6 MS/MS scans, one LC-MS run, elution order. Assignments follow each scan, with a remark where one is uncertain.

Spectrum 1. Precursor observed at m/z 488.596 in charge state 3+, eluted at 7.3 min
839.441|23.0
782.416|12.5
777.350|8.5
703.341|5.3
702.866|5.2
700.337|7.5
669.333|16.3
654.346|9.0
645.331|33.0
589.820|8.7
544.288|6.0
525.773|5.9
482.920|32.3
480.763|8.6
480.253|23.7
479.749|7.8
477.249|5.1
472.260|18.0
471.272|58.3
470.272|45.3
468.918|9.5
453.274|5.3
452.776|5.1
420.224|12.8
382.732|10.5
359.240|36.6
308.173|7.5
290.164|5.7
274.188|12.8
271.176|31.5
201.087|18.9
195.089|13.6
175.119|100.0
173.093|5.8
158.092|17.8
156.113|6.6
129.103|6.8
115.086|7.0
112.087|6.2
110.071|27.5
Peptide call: unassigned

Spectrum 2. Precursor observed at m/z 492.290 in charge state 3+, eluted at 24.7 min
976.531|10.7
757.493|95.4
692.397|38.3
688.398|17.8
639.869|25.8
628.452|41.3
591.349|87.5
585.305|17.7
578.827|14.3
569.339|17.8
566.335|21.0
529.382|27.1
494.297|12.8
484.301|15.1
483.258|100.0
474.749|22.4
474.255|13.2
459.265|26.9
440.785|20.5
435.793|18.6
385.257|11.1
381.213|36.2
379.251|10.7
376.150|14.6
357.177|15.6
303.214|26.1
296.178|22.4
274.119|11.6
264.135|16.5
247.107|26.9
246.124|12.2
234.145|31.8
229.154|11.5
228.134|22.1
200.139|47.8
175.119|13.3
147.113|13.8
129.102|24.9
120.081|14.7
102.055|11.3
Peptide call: VPFIIRYPADKR
Conf.: 90%
Close rivals: none found
Bond coverage: 5 of 11; Source protein: Sulfatase (Amuc_1182, B2URC2); Location: 311-322; Protein's organism: Akkermansia muciniphila; Order taken from the database: I4-D10
Fragment ions:
120.081: Imm-F
175.119: y(1)+
303.214: y(2)+
459.265: y(11)+++
566.335: y(9)++
639.869: y(10)++
688.398: y(11)++
Apparently also in the isolation window: QYTPLFSK/2 at m/z 492.26, with y(1)+ 147.113, y(2)+ 234.145, y(3)+ 381.213, y(4)+ 494.297, y(5)+ 591.349, y(6)+ 692.397

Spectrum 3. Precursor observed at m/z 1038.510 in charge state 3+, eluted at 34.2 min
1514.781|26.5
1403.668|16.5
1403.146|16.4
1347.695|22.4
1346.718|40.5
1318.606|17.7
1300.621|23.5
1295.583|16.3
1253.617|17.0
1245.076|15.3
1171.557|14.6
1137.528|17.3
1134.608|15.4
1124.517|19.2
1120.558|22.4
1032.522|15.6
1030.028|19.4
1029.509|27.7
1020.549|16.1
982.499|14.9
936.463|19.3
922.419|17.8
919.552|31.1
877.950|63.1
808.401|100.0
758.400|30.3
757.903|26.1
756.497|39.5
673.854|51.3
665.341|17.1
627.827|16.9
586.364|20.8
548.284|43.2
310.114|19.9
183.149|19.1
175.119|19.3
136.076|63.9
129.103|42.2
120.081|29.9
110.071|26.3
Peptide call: AKYPHVLLVDSGDYFIGNPYVDDCEKR
Conf.: 45%
Close rivals: none of these [55%]
Fragment ions:
110.071: Imm-H
120.081: Imm-F
136.076: Imm-Y
175.119: y(1)+
1032.522: prec-H2O+++
1124.517: y(9)+
1295.583: y(11)+
1318.606: y(23)-H2O++

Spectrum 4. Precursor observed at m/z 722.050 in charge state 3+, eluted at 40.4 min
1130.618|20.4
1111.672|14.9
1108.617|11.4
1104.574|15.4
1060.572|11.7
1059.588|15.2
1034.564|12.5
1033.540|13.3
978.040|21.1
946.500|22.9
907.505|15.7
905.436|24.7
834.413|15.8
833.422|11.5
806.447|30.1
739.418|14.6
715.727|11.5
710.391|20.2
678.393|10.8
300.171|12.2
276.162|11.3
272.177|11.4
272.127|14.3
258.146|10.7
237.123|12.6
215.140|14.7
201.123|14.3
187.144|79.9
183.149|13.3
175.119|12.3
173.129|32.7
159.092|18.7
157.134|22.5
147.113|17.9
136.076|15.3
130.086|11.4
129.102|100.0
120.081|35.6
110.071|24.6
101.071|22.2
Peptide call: no reliable match

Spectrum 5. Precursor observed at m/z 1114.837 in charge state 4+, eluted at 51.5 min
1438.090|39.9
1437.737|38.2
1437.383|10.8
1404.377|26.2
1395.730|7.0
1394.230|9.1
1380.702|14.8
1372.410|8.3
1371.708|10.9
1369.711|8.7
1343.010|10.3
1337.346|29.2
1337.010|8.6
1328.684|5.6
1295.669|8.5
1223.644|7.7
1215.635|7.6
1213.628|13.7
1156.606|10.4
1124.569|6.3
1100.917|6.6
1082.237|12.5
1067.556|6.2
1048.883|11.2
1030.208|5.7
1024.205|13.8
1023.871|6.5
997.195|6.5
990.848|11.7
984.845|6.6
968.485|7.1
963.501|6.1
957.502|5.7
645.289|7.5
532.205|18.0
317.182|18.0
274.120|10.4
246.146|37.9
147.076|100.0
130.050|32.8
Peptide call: unidentified

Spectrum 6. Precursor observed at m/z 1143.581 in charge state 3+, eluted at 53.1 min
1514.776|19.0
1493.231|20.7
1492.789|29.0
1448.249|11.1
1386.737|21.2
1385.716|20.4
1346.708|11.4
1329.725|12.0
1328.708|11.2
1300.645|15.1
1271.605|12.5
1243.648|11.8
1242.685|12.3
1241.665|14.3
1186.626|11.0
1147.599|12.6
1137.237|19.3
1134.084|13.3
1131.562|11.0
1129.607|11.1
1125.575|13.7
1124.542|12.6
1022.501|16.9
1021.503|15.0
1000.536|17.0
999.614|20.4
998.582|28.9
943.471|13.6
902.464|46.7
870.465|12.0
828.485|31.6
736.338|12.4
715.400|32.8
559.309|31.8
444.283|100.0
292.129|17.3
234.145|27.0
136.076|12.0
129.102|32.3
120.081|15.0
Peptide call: unassigned

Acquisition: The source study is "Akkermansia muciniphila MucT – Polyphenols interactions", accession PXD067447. The sample was taken from Akkermansia muciniphila ATCC BAA-835. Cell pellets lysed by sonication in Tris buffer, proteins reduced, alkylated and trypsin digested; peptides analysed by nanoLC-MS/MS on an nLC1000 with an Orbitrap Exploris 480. Recorded for this sample: strain: MucT (ATCC BAA-835); material: cells; medium: basal medium; treatment: vehicle control; time: 12 h. Peptides were produced with trypsin as the protease. Instrument: Orbitrap Exploris 480, HCD.